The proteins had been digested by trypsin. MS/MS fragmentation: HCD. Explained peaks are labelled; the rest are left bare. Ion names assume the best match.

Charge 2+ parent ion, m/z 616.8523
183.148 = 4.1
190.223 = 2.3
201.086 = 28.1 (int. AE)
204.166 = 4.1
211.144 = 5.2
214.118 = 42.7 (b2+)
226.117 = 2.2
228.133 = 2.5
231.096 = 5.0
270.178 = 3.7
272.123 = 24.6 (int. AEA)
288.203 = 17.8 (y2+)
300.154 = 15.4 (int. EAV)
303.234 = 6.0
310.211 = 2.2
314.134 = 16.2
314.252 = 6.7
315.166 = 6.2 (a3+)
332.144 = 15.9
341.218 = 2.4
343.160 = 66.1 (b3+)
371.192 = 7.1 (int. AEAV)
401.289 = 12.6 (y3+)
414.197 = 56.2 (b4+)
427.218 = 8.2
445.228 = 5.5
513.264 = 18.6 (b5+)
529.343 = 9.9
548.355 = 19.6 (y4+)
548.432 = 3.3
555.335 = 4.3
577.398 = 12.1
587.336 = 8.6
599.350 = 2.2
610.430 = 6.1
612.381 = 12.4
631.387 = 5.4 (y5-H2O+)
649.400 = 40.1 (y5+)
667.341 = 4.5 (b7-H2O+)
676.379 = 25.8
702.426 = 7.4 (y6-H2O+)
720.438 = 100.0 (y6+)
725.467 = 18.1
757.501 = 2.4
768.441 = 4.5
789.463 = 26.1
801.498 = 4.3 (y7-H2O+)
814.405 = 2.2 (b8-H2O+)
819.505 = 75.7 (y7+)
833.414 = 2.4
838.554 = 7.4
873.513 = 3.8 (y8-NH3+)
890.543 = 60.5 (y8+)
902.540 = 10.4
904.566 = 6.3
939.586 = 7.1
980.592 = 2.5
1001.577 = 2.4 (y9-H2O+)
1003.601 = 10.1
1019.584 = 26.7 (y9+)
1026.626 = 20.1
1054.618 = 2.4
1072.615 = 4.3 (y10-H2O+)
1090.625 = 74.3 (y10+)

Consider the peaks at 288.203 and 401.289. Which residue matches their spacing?
The interval measures 113.086 and matches leucine or isoleucine (L/I), residue mass 113.084.

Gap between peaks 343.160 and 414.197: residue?
The spacing comes out at 71.037. That corresponds to alanine (A), residue mass 71.037.

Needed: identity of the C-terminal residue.
Arginine (R)

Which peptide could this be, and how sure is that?
#1 [Carbamyl]-VAEAVATFLIR (99%)

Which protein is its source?
Protein phosphatase methylesterase 1 (PPME1, Q9Y570), residues 359 to 369.

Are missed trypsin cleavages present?
No, none.

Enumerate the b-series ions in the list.
b2, b3, b4 and b5.

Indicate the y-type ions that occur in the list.
y2, y3, y4, y5, y6, y7, y8, y9 and y10.